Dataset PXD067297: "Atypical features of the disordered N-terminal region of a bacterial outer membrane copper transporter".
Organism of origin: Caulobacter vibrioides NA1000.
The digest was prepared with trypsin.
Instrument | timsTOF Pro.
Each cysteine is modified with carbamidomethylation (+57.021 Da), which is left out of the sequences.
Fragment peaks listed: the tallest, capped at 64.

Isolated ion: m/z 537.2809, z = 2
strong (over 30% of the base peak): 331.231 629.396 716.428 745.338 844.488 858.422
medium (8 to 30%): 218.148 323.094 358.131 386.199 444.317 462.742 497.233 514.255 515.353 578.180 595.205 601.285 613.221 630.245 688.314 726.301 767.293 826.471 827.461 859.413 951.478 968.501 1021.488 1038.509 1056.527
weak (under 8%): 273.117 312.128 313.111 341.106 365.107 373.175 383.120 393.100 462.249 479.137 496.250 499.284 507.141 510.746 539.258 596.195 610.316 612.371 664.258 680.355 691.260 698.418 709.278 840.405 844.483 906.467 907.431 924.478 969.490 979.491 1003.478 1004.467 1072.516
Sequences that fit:
1. DNQSNAILAK (99%)
Formula: C44H76N14O17 | Error: -3.8 ppm | Intensity explained: 48% | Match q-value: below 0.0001 | From protein: TonB-dependent outer membrane channel HutA (hutA, A0A0H3CA06) | Protein's organism: Caulobacter vibrioides
Matched peaks:
  716.428 y7
  629.396 y6
  844.488 y8
  331.231 y3
  515.353 y5
  444.317 y4
  827.461 y8-NH3
  826.471 y8-H2O
  613.221 b6-NH3
  386.199 internal-SNAI
  630.245 b6
  726.301 b7-NH3
  218.148 y2
  358.131 b3
  273.117 internal-SNA
  341.106 b3-NH3
  698.418 y7-H2O
  612.371 y6-NH3